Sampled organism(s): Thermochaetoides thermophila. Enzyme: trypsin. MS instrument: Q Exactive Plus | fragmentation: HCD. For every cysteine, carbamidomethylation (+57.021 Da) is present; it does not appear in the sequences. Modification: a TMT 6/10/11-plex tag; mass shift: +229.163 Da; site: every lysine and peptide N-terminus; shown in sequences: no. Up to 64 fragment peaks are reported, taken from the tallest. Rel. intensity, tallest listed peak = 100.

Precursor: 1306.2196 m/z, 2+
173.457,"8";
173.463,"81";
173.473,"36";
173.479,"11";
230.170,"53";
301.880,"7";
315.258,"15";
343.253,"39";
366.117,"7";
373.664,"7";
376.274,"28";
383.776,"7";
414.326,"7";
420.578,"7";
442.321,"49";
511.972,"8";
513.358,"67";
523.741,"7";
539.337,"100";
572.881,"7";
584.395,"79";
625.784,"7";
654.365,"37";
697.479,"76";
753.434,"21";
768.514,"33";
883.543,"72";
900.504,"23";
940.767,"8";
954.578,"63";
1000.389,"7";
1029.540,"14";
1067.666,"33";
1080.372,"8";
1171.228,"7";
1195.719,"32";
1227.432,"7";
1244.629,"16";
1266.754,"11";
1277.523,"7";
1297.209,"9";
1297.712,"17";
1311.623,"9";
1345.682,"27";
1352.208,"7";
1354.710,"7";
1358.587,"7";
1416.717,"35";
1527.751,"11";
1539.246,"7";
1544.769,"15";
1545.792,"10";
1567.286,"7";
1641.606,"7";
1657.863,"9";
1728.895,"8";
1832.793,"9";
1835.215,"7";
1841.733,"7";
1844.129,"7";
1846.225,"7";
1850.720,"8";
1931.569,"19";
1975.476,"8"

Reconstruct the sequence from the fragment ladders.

With m/z 1306.2196 and charge 2+, the precursor has a neutral mass of 2610.425 Da.

Starting from water plus a proton (19.018), the y series reads from the C-terminus:
y1 376.274: +357.256 = K(+229.16)
y2 539.337: +163.063 = Y
y3 654.365: +115.028 = D
y4 753.434: +99.069 = V
y5 900.504: +147.070 = F
y6 1029.540: +129.036 = E
y8 1244.629: +215.089 = possibly N + T, or Q + S
y9 1345.682: +101.053 = T
y10 1416.717: +71.035 = A
y11 1544.769: +128.052 = Q
y12 1657.863: +113.094 = L/I
y13 1728.895: +71.032 = A
Delta (MH+ - last y): 882.54 = a stretch that the mass alone does not identify

With a proton (1.007) as the starting point, the b ladder from the N-terminus reads:
b1 343.253: +342.246 = L/I with the terminal +229.16
b2 442.321: +99.068 = V
b3 513.358: +71.037 = A
b4 584.395: +71.037 = A
b5 697.479: +113.084 = L/I
b6 768.514: +71.035 = A
b7 883.543: +115.029 = D
b8 954.578: +71.035 = A
b9 1067.666: +113.088 = L/I
b10 1195.719: +128.053 = Q
b11 1266.754: +71.035 = A

Partial sequence: LVAALADALQAT<gap 215.089>EFVDYK. Any L could be I.

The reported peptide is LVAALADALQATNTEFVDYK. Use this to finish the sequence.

- NT: calculated 215.091, observed 215.089
The peptide's calculated mass is 2610.431 Da.

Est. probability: 0.99
Ion assignments:
  376.274 y1
  539.337 y2
  654.365 y3
  753.434 y4
  900.504 y5
  1029.540 y6
  1244.629 y8
  1345.682 y9
  1416.717 y10
  1544.769 y11
  1657.863 y12
  1728.895 y13
  343.253 b1
  442.321 b2
  513.358 b3
  584.395 b4
  697.479 b5
  768.514 b6
  883.543 b7
  954.578 b8
  1067.666 b9
  1195.719 b10
  1266.754 b11
  1527.751 y11-NH3
  315.258 a1
  414.326 a2
  1297.209 parent-H2O++
  1297.712 parent-NH3++
  230.170 tag ion